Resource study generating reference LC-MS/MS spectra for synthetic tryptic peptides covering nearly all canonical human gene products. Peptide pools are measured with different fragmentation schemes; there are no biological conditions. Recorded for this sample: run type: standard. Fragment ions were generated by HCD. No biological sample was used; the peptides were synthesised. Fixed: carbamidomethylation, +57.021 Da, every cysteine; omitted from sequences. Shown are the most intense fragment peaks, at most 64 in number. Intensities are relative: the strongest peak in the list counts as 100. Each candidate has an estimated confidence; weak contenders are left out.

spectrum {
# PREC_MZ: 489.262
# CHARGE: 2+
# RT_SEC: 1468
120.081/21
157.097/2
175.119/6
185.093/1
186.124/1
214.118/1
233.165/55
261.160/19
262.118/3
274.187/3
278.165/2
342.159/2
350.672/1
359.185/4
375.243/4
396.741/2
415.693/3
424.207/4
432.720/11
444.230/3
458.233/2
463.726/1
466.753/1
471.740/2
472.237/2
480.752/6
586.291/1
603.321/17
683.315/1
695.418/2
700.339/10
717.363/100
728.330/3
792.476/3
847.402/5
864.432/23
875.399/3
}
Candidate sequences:
- LFNNNTVR, probability 99%
Modified residues: none
Chemical formula: C42H68N14O13
Calculated mass: 976.5090 Da
Intensity explained: 88%
Bond coverage: 5 of 7
Observed mass: 976.509 Da
Residues the ladder does not order: N4-T6
Peak assignments:
y1 175.119
y2 274.187
y5 603.321
y6 717.363
y6^2+ 359.185
y7 864.432
y7^2+ 432.720
b2 261.160
y5-NH3 586.291
y6-NH3 700.339
y6-NH3^2+ 350.672
y7-NH3 847.402
y7-NH3^2+ 424.207
a2 233.165
precursor-NH3^2+ 480.752
internal FN 262.118
immonium F 120.081